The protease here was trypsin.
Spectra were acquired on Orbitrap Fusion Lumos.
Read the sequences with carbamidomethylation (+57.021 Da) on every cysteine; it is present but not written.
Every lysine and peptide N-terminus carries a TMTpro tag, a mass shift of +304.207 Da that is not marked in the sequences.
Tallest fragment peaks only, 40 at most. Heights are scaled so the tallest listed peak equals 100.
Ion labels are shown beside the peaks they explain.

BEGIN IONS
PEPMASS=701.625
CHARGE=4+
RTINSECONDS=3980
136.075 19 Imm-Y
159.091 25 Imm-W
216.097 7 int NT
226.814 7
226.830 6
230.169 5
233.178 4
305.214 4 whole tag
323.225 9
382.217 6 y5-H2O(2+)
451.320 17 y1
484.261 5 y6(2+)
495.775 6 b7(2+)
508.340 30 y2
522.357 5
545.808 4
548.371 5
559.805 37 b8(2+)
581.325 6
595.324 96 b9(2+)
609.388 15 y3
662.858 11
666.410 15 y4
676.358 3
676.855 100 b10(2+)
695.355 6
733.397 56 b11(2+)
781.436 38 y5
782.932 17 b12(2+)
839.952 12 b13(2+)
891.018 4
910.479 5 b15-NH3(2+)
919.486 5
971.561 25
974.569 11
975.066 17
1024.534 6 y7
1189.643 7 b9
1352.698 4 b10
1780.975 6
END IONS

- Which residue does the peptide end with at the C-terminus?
  Residue: lysine (K).

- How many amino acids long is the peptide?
  21 residues long.

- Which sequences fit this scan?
  RMQAAGAQAYLVNTGWN(+0.98)GTGK
Conf.: 0.99
Other possibilities: none

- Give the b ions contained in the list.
  b7, b8, b9, b10, b11, b12 and b13.

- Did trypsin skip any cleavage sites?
  1, namely after R1.

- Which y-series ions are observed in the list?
  y1, y2, y3, y4, y5, y6 and y7.